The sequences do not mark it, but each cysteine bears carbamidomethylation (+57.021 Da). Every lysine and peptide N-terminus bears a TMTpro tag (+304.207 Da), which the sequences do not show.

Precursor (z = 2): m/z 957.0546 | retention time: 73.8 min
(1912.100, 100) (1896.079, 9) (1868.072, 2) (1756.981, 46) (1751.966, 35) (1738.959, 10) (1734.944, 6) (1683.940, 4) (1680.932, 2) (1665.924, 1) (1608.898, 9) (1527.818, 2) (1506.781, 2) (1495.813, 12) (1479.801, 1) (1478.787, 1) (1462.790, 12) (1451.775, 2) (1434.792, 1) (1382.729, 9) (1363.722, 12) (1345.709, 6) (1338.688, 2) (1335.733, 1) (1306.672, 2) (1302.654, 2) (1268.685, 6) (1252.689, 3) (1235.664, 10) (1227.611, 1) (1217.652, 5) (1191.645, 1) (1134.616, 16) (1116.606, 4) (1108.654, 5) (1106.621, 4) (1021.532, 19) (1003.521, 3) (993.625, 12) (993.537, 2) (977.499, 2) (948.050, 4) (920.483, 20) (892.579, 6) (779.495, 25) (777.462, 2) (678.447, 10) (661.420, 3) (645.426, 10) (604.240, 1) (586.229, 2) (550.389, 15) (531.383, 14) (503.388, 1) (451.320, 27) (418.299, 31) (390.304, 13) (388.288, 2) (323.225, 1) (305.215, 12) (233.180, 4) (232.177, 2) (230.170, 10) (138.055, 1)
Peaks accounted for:
ion	m/z
whole tag	305.215
a1	390.304
b1	418.299
y1	451.320
a2	503.388
b2	531.383
y2	550.389
b3	645.426
y3-NH3	661.420
y3	678.447
y4	779.495
y5	892.579
b5	920.483
p-H2O 2+	948.050
a6	993.537
y6	993.625
b6-H2O	1003.521
b6	1021.532
a7	1106.621
y7	1108.654
b7-H2O	1116.606
b7	1134.616
b8-H2O	1217.652
b8	1235.664
y8	1268.685
a9	1335.733
b9-H2O	1345.709
b9	1363.722
y9	1382.729
a10	1434.792
b10	1462.790
y10-NH3	1478.787
y10-NH3 isotope	1479.801
y10	1495.813
ID: ILNCDTITQVK
Confidence: high
Calculated mass: 1912.0949 Da
Order not shown by the fragments: none

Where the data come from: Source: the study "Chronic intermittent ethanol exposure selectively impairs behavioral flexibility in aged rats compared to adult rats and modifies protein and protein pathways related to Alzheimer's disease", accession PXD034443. The sample was taken from Rattus norvegicus. Enzyme: trypsin. Tandem mass spectra were obtained on Q Exactive HF.